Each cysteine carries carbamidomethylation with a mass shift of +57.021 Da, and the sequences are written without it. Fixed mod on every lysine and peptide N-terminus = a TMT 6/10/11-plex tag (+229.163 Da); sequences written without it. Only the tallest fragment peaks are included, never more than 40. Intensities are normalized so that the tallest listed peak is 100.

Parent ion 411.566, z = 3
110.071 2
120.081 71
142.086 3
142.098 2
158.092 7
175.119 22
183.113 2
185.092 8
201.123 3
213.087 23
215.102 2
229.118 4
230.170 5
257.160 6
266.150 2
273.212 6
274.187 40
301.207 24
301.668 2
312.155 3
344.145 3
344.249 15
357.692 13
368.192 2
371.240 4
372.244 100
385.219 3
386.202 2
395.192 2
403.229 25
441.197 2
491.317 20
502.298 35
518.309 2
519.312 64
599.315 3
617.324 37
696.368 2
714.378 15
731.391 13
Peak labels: Imm-F = 120.08 | y_1-NH3 = 158.09 | y_1 = 175.12 | int(PD-CO) = 185.09 | int(VE-CO) = 201.12 | int(PD) = 213.09 | int(DV) = 215.10 | int(VE) = 229.12 | intact tag = 230.17 | y_2-NH3 = 257.16 | a_1 = 273.21 | y_2 = 274.19 | b_1 = 301.21 | int(PDV) = 312.16 | int(DVE) = 344.15 | a_2 = 344.25 | y_6++ = 357.69 | b_2 = 372.24 | y_3-H2O = 385.22 | y_3-NH3 = 386.20 | y_3 = 403.23 | int(PDVE) = 441.20 | a_3 = 491.32 | y_4 = 502.30 | b_3 = 519.31 | y_5-H2O = 599.32 | y_5 = 617.32 | y_6-H2O = 696.37 | y_6 = 714.38 | b_5 = 731.39
Putative IDs:
#1 AAFPDVEVR | 99%
Mods: only the fixed ones
Elemental formula: C53[13C]4H90N13[15N]O16
Precursor neutral mass: 1231.676 Da

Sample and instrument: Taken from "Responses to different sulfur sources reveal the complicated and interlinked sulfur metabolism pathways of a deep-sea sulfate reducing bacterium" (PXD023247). The sample was taken from Oceanidesulfovibrio marinus. Recorded for this sample: run type: fraction series; strain: CS1; material: cells. Enzymatic digestion was performed using trypsin. Instrument and fragmentation method: Q Exactive Plus, HCD.